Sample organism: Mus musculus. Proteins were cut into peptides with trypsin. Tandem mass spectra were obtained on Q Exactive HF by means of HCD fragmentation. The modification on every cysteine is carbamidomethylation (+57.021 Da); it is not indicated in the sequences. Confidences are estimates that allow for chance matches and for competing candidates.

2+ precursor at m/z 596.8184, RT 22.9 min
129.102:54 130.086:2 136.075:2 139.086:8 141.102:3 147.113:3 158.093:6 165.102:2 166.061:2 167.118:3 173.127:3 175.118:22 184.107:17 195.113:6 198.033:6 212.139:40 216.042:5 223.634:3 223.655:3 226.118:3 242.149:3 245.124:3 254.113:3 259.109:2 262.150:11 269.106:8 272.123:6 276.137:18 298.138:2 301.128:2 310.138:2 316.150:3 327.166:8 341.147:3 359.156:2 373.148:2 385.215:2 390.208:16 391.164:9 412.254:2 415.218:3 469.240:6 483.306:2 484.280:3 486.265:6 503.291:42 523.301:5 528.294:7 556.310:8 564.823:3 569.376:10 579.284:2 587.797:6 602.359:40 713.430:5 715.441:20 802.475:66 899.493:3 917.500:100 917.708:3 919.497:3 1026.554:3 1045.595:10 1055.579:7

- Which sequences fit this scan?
  M(+15.99)KDSLVLQSR
Certainty: 99%

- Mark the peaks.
  158.093 y1-NH3
175.118 y1
212.139 b2-CH4SO
242.149 LQ internal
245.124 y2-NH3
259.109 b2-NH3
262.150 y2
276.137 b2
298.138 DSL-H2O internal
316.150 DSL internal
327.166 b3-CH4SO
373.148 b3-H2O
390.208 y3
391.164 b3
415.218 DSLV internal
486.265 y4-NH3
503.291 y4
523.301 y9^2
564.823 precursor-CH4SO^2
602.359 y5
715.441 y6
802.475 y7
899.493 y8-H2O
917.500 y8
1045.595 y9